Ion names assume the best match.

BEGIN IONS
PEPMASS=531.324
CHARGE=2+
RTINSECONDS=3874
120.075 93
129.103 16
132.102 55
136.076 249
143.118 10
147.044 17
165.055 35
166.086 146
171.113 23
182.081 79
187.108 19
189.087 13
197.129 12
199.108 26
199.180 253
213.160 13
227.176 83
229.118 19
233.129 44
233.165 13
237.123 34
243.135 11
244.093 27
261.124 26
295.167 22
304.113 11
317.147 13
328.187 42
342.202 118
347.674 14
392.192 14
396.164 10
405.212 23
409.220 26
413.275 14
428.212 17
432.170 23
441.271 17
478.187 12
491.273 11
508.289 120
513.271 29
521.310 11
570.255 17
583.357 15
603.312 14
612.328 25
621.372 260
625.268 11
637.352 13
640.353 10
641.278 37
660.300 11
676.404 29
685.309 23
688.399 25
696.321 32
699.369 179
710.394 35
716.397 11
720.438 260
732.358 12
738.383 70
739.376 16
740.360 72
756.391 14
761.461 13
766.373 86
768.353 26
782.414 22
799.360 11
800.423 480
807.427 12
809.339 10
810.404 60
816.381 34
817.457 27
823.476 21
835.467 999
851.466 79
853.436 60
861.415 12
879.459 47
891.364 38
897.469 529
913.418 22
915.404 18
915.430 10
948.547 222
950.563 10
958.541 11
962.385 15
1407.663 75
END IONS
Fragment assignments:
  166.086 y1+ +F
  409.220 y3+ +RS
  508.289 y4+ +V
  621.372 y5+ +I
  720.438 y6+ +V
  835.467 y7+ +D
  948.547 y8+ +L
  227.176 b2+ +IL
  342.202 b3+ +D
  441.271 b4+ +V
  392.192 y3-NH3+
  817.457 y7-H2O+
  199.180 a2+
  413.275 a4+
  213.160 int(VI)
  229.118 int(LD)
  328.187 int(LDV)
Ranked matches:
* ILDVIVRSF [99%]
Molecular formula: C50H84N12O13 | Share of listed intensity explained: 44% | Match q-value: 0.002 | Protein match: Isoleucine--tRNA ligase, mitochondrial (IARS2, Q9NSE4) | Residues: 826-834 | Species: Homo sapiens | Order not fixed by the main ion series: R7-S8

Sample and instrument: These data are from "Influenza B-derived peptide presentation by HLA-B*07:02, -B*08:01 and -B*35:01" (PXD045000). Species: Homo sapiens. Conditions of this sample: strain: C1R.B*35:01; material: B-lymphoblastoid cells; genotype: transfected with HLA-B*35:01; treatment: uninfected; extract: HLA class I peptides immunopurified with W6/32 antibody; fraction: pool 3. The peptides went into the measurement without being digested by a protease. These spectra were measured on Q Exactive.